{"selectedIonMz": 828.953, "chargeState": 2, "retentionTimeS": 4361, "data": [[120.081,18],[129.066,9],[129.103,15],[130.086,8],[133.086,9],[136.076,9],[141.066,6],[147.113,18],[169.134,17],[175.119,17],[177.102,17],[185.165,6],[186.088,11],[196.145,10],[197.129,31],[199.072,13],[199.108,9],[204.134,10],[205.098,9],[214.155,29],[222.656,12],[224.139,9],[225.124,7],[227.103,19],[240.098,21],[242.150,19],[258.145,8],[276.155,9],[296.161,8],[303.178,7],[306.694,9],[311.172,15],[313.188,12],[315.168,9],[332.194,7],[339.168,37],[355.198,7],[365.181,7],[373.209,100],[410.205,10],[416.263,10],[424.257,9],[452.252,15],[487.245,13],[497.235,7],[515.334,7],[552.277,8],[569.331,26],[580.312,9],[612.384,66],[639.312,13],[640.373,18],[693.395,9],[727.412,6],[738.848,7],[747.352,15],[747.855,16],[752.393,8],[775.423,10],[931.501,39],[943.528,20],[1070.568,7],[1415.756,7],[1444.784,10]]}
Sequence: QLANSSIGFVAPVPEK (very strong)
Calculated monoisotopic mass: 1655.8883 Da; Bonds covered: 8 of 15; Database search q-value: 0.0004; Measured neutral mass: 1655.891 Da
Fragment ions: Imm-F at 120.081, y(1)-H2O at 129.103, y(1)-NH3 at 130.086, y(1) at 147.113, a(2) at 214.155, b(2)-H2O at 224.139, b(2)-NH3 at 225.124, b(2) at 242.150, y(2)-H2O at 258.145, y(2) at 276.155, b(3)-NH3 at 296.161, b(3) at 313.188, y(3)-H2O at 355.198, y(3) at 373.209, b(4)-NH3 at 410.205, b(5)-NH3 at 497.235, y(5) at 569.331, y(6) at 640.373, y(9) at 943.528, b(11)-H2O at 1070.568, y(14) at 1415.756

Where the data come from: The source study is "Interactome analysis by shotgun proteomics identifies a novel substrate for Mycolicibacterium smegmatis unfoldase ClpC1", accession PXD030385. The origin of the sample is Mycolicibacterium smegmatis MC2 155. Enzyme: trypsin. Analysis was carried out on Q Exactive.